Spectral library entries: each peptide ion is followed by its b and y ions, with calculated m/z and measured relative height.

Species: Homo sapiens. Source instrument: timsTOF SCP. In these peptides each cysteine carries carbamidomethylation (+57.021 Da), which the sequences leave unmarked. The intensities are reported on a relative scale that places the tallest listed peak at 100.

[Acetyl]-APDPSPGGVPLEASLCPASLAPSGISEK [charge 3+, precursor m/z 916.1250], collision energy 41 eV
  510.219   5.6% <b5+>
  533.293   100.0% <y5+>
  658.829   37.9% <y13++>
  721.315   66.5% <b8+>
  915.469   64.6% <y18++>
  917.436   52.8% <b10+>

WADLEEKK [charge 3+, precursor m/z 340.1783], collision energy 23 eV
  275.208   86.0% <y2+>
  373.151   77.2% <b3+>
  404.250   74.3% <y3+>
  416.724   89.0% <y7++>
  533.293   90.4% <y4+>
  615.277   100.0% <b5+>
  646.377   82.4% <y5+>
  761.404   44.1% <y6+>

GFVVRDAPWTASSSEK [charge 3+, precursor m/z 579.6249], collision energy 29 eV
  363.187   21.7% <y3+>
  373.203   90.0% <b7++>
  403.234   42.8% <b4+>
  421.730   73.3% <b8++>
  450.219   36.0% <y4+>
  496.738   62.1% <y9++>
  514.769   13.7% <b9++>
  537.251   100.0% <y5+>
  559.335   43.5% <b5+>
  565.293   68.3% <b10++>
  608.289   96.9% <y6+>
  674.362   57.8% <b6+>
  709.336   41.0% <y7+>
  717.355   91.9% <y13++>
  745.399   73.3% <b7+>
  766.889   37.3% <y14++>
  795.881   72.1% <b15++>
  895.416   48.4% <y8+>
  992.468   57.8% <y9+>
  1028.531   31.7% <b9+>

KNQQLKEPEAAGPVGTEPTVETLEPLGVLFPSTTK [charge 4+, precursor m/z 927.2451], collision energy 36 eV
  435.246   56.1% <b7++>
  436.240   58.0% <y4+>
  533.293   54.8% <y5+>
  580.340   97.5% <y11++>
  583.812   56.1% <b10++>
  612.346   33.8% <b5+>
  619.330   80.9% <b11++>
  644.861   54.8% <y12++>
  680.361   100.0% <y6+>
  701.403   38.8% <y13++>
  751.927   63.7% <y14++>
  793.445   51.6% <y7+>
  824.936   87.3% <b16++>
  889.458   38.2% <b17++>
  892.514   62.4% <y8+>
  949.535   39.5% <y9+>
  965.033   59.9% <y18++>
  966.537   49.0% <b8+>
  988.508   59.2% <b19++>
  1062.619   33.1% <y10+>
  1102.563   40.1% <b21++>
  1153.087   58.0% <b22++>
  1159.672   54.2% <y11+>
  1209.629   72.0% <b23++>
  1274.151   69.4% <b24++>
  1288.715   14.6% <y12+>

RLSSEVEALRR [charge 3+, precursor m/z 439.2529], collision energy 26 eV
  287.153   86.7% <b5++>
  372.230   86.7% <y6++>
  573.299   100.0% <b5+>
  580.325   86.0% <y10++>
  644.384   69.3% <y5+>
  801.410   54.7% <b7+>
  985.531   31.3% <b9+>

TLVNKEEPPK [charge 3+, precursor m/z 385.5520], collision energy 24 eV
  244.166   65.5% <y2+>
  341.218   100.0% <y3+>
  421.224   85.9% <y7++>
  470.261   70.4% <y4+>
  470.759   83.1% <y8++>
  527.301   49.3% <y9++>
  599.304   40.8% <y5+>
  727.398   73.9% <y6+>
  814.430   52.1% <b7+>
  841.441   65.5% <y7+>
  940.510   37.3% <y8+>

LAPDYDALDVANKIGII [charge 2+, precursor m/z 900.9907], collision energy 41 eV
  245.186   100.0% <y2+>
  397.208   13.2% <b4+>
  415.292   53.3% <y4+>
  543.386   35.9% <y5+>
  560.271   24.5% <b5+>
  657.429   28.7% <y6+>
  675.298   33.5% <b6+>
  728.466   62.9% <y7+>
  746.336   25.8% <b7+>
  827.535   28.7% <y8+>
  859.420   58.1% <b8+>
  942.562   34.7% <y9+>
  1055.646   29.9% <y10+>
  1073.515   32.3% <b10+>
  1144.552   53.3% <b11+>

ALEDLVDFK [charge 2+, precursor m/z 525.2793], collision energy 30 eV
  294.181   42.8% <y2+>
  314.171   40.4% <b3+>
  409.208   21.6% <y3+>
  429.198   32.4% <b4+>
  508.277   43.2% <y4+>
  542.282   27.2% <b5+>
  621.361   24.4% <y5+>
  736.388   100.0% <y6+>
  865.430   60.0% <y7+>
  978.514   28.4% <y8+>

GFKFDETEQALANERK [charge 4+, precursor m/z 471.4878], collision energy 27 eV
  303.214   31.9% <y2+>
  365.714   100.0% <y6++>
  401.233   51.9% <y7++>
  432.257   30.0% <y3+>
  480.261   5.6% <b4+>
  529.783   63.1% <y9++>
  546.299   86.2% <y4+>
  577.262   31.2% <b10++>
  580.307   81.2% <y10++>
  595.287   47.5% <b5+>
  617.337   42.5% <y5+>
  724.330   40.6% <b6+>
  726.344   56.9% <b13++>
  730.421   77.5% <y6+>
  801.458   12.5% <y7+>
  825.378   11.9% <b7+>
  1058.559   48.1% <y9+>

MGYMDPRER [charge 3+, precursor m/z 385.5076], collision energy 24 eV
  279.161   86.0% <y4++>
  304.162   60.3% <y2+>
  336.675   60.3% <y5++>
  352.133   77.2% <b3+>
  402.195   77.8% <y6++>
  460.263   67.2% <y3+>
  483.727   94.1% <y7++>
  512.237   100.0% <y8++>
  557.315   35.7% <y4+>
  598.200   46.8% <b5+>
  672.342   49.1% <y5+>
  803.383   50.3% <y6+>

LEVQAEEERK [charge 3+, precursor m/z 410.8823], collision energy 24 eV
  303.214   57.5% <y2+>
  381.193   37.1% <y6++>
  432.257   34.1% <y3+>
  445.222   52.7% <y7++>
  494.757   78.5% <y8++>
  542.767   67.1% <b9++>
  559.278   100.0% <y9++>
  561.299   50.3% <y4+>
  690.342   65.3% <y5+>
  761.379   45.5% <y6+>
  889.437   44.3% <y7+>

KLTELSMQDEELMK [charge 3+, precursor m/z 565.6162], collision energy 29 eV
  278.153   50.0% <y2+>
  391.237   95.6% <y3+>
  472.277   66.7% <b4+>
  520.280   81.6% <y4+>
  585.361   60.5% <b5+>
  649.323   64.0% <y5+>
  672.393   86.9% <b6+>
  764.349   100.0% <y6+>
  803.433   67.5% <b7+>
  892.408   81.6% <y7+>
  931.492   40.4% <b8+>
  1023.449   19.3% <y8+>
  1223.565   28.1% <y10+>

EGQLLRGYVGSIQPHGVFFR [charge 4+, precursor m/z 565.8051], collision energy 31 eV
  381.706   76.7% <y6++>
  430.232   100.0% <y7++>
  568.324   18.4% <y4+>
  622.830   66.3% <y11++>
  625.346   76.1% <y5+>
  762.405   58.9% <y6+>
  782.407   67.5% <y14++>
  859.457   46.6% <y7+>
  860.458   35.6% <y15++>

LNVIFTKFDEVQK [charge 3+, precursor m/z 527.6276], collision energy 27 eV
  327.203   54.2% <b3+>
  383.193   100.0% <y6++>
  497.764   88.2% <y8++>
  571.298   72.2% <y9++>
  587.355   59.7% <b5+>
  618.309   66.0% <y5+>
  627.840   71.5% <y10++>
  677.374   85.4% <y11++>
  734.396   62.5% <y12++>
  765.378   23.6% <y6+>
  893.473   16.7% <y7+>